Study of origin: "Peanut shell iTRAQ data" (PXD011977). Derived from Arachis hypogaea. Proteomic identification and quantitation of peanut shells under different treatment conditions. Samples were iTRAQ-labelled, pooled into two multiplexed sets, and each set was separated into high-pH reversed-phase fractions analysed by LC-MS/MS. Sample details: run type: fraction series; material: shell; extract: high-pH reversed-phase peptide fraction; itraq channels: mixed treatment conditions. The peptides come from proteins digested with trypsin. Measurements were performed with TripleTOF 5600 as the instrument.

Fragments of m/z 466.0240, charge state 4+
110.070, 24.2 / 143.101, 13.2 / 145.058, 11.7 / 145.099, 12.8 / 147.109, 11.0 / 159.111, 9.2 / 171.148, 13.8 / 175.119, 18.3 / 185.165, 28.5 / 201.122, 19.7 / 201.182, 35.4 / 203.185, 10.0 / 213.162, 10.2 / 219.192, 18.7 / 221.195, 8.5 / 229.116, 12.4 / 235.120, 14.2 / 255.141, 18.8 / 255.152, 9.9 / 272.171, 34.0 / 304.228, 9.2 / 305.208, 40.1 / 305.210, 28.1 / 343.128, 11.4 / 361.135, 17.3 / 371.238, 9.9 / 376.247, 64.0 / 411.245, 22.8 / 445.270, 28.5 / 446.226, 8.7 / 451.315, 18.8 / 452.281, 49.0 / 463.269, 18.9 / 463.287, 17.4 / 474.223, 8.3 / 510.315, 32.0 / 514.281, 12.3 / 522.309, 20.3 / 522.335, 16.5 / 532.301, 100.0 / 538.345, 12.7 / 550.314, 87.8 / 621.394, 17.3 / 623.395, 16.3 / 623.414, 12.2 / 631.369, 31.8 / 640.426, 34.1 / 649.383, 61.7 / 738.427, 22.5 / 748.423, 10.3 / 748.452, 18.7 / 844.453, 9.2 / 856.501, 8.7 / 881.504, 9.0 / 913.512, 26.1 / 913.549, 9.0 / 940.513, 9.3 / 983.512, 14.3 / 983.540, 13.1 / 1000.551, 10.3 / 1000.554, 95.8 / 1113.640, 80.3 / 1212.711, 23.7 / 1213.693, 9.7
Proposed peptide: (+304.21)-ASSVVISGTDIVRPR
P(correct): 99%
Modified residues: an iTRAQ 8-plex tag on the N-terminus
Elemental formula: C73[13C]7H141N24[15N]O25
Intensity explained: 59%
Cleavages seen: 10 of 14
Residues whose order the peaks leave open: S7-G8, T9-D10, I11-R13
Assignments:
110.070, 24.2 ? / 143.101, 13.2 ? / 145.058, 11.7 ? / 145.099, 12.8 ? / 147.109, 11.0 ? / 159.111, 9.2 ? / 171.148, 13.8 ? / 175.119, 18.3 y1 / 185.165, 28.5 int VI-CO / 201.122, 19.7 int IS / 201.182, 35.4 ? / 203.185, 10.0 ? / 213.162, 10.2 int VI / 219.192, 18.7 ? / 221.195, 8.5 ? / 229.116, 12.4 int DI / 235.120, 14.2 ? / 255.141, 18.8 ? / 255.152, 9.9 ? / 272.171, 34.0 y2 / 304.228, 9.2 ? / 305.208, 40.1 ? / 305.210, 28.1 ? / 343.128, 11.4 ? / 361.135, 17.3 int SGTD / 371.238, 9.9 ? / 376.247, 64.0 b1 / 411.245, 22.8 y3-NH3 / 445.270, 28.5 b2-H2O / 446.226, 8.7 ? / 451.315, 18.8 ? / 452.281, 49.0 ? / 463.269, 18.9 ? / 463.287, 17.4 b2 / 474.223, 8.3 ? / 510.315, 32.0 y4-NH3 / 514.281, 12.3 ? / 522.309, 20.3 ? / 522.335, 16.5 ? / 532.301, 100.0 b3-H2O / 538.345, 12.7 ? / 550.314, 87.8 b3 / 621.394, 17.3 ? / 623.395, 16.3 y5-NH3 / 623.414, 12.2 ? / 631.369, 31.8 b4-H2O / 640.426, 34.1 y5 / 649.383, 61.7 b4 / 738.427, 22.5 y6-NH3 / 748.423, 10.3 ? / 748.452, 18.7 b5 / 844.453, 9.2 ? / 856.501, 8.7 y7 / 881.504, 9.0 ? / 913.512, 26.1 ? / 913.549, 9.0 ? / 940.513, 9.3 ? / 983.512, 14.3 ? / 983.540, 13.1 ? / 1000.551, 10.3 ? / 1000.554, 95.8 y9 / 1113.640, 80.3 y10 / 1212.711, 23.7 y11 / 1213.693, 9.7 ?